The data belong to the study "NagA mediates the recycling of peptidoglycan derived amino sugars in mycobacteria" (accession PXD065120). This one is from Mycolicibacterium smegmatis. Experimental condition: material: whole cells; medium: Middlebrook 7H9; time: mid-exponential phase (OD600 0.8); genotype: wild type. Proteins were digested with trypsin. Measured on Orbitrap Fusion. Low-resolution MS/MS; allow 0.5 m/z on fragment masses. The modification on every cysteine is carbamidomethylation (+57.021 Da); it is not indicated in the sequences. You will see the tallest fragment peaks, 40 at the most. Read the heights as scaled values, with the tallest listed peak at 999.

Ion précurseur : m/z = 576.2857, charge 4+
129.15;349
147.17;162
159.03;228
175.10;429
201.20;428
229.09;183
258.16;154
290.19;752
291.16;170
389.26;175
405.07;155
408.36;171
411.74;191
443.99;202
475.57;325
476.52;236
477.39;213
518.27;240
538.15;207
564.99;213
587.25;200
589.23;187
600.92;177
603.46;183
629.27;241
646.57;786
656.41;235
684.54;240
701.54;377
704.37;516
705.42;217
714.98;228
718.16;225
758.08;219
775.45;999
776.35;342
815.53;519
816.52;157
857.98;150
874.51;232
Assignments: 159.03 [Imm-W], 175.10 [y1], 201.20 [a2], 229.09 [b2], 290.19 [y2], 405.07 [y3], 411.74 [b7^2], 518.27 [y4], 589.23 [b11^2], 646.57 [b12^2], 684.54 [y12^2], 704.37 [y5], 705.42 [y5 iso1], 714.98 [b13^2], 775.45 [y6], 776.35 [y6 iso1], 874.51 [y7]
Top candidate: VEDKNVHIGPSDHVAWLDDR (prob. 99%)
Modifications: none
Chemical formula: C100H152N30O33
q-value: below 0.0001
Species: Mycolicibacterium smegmatis
Stretches of unproven order: V1-E2, D3-H7, G9-S11